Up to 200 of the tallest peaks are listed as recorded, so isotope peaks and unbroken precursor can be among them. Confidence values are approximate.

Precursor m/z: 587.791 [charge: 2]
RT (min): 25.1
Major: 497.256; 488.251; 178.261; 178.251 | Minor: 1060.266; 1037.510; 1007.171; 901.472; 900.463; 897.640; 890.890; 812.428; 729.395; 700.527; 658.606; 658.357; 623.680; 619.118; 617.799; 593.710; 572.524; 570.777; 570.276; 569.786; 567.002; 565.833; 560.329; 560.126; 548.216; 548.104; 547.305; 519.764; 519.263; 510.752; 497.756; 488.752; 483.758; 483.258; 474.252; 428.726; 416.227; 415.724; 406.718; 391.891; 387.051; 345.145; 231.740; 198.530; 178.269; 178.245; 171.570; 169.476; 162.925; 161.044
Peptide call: HHRNIATYY (99%)
Modifications: none
Theoretical neutral mass: 1173.5679 Da
Share of listed intensity explained: 27%
Backbone bonds with an ion: 6 of 8
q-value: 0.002
Peak annotations: 497.256 b8++, 488.251 b8-H2O++, 519.263 y8++, 415.724 b7++, 729.395 b6+, 345.145 y2+, 406.718 b7-H2O++, 497.756 b8++ 13C, 812.428 b7-H2O+, 488.752 b8-H2O++ 13C, 900.463 y7+, 1037.510 y8+, 658.357 b5+, 510.752 y8-NH3++, 519.764 y8++ 13C, 416.227 b7++ 13C, 901.472 y7+ 13C

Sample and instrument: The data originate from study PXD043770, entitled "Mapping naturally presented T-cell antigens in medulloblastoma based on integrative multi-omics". The sample under study is from Homo sapiens. Sample details: material: brain tumor tissue; clinical group: medulloblastoma; extract: HLA class I immunoprecipitation (W6/32). No protease was used to prepare these peptides. The fragmentation method was CID, and the measurements were made on Orbitrap Fusion Lumos.